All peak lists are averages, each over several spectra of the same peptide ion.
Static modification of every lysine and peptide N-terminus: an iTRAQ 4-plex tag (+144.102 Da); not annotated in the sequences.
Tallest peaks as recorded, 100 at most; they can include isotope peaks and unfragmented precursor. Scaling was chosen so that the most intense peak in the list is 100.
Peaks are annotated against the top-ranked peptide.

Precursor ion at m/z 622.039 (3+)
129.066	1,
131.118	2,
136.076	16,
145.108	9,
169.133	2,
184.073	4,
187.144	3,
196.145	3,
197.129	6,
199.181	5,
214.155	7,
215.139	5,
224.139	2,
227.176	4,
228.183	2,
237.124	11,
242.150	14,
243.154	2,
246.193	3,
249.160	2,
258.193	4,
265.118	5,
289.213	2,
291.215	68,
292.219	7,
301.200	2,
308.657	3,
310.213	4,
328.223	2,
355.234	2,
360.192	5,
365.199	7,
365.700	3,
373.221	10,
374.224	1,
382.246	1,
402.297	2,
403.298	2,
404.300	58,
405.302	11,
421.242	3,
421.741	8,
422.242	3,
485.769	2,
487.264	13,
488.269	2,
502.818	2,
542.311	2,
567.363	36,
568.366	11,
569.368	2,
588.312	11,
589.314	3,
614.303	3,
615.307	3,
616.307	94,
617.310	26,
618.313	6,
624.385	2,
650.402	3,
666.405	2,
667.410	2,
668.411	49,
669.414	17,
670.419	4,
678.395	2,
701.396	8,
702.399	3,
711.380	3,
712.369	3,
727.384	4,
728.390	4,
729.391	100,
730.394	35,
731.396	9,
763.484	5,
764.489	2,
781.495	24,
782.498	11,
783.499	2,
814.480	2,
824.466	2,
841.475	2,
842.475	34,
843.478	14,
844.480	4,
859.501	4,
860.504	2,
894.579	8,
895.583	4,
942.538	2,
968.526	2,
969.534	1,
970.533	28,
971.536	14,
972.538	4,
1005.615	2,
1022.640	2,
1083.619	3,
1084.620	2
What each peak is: {"291.215": "y1 +K", "404.300": "y2 +L", "567.363": "y3 +Y", "668.411": "y4 +T", "781.495": "y5 +L", "894.579": "y6 +I", "1022.640": "y7 +Q", "258.193": "b1 +I", "373.221": "b2 +D", "487.264": "b3 +N", "616.307": "b4 +E", "729.391": "b5 +L", "842.475": "b6 +I", "970.533": "b7 +Q", "1083.619": "b8 +I", "650.402": "y4-H2O", "763.484": "y5-H2O", "382.246": "y5-H2O++", "1005.615": "y7-NH3", "502.818": "y7-H2O++", "711.380": "b5-H2O", "712.369": "b5-NH3", "824.466": "b6-H2O", "588.312": "a4", "701.396": "a5", "814.480": "a6", "942.538": "a7", "187.144": "internal LT-CO", "197.129": "internal LT-H2O", "199.181": "internal LI-CO", "214.155": "internal IQ-CO", "215.139": "internal LT", "227.176": "internal LI", "237.124": "internal TY-CO", "242.150": "internal IQ", "265.118": "internal TY", "310.213": "internal ILT-H2O", "328.223": "internal ILT", "355.234": "internal LIQ", "136.076": "imm(Y)", "145.108": "tag ion", "243.154": "internal IQ iso1", "292.219": "y1 iso1", "374.224": "b2 iso1", "405.302": "y2 iso1", "488.269": "b3 iso1", "568.366": "y3 iso1", "569.368": "y3 iso2", "589.314": "a4 iso1", "617.310": "b4 iso1", "618.313": "b4 iso2", "669.414": "y4 iso1", "670.419": "y4 iso2", "702.399": "a5 iso1", "730.394": "b5 iso1", "731.396": "b5 iso2", "764.489": "y5-H2O iso1", "782.498": "y5 iso1", "783.499": "y5 iso2", "843.478": "b6 iso1", "844.480": "b6 iso2", "895.583": "y6 iso1", "971.536": "b7 iso1", "972.538": "b7 iso2", "1084.620": "b8 iso1"}
Putative peptide: IDNELIQILTYLK
Posterior probability: 99%
PTMs: only the fixed ones
Chemical formula: C81[13C]6H146N18[15N]2O24
Matched intensity: 90%
Bonds covered: 12 of 12

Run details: In terms of species, the sample is from Plasmodium falciparum. Spectra were acquired by HCD fragmentation.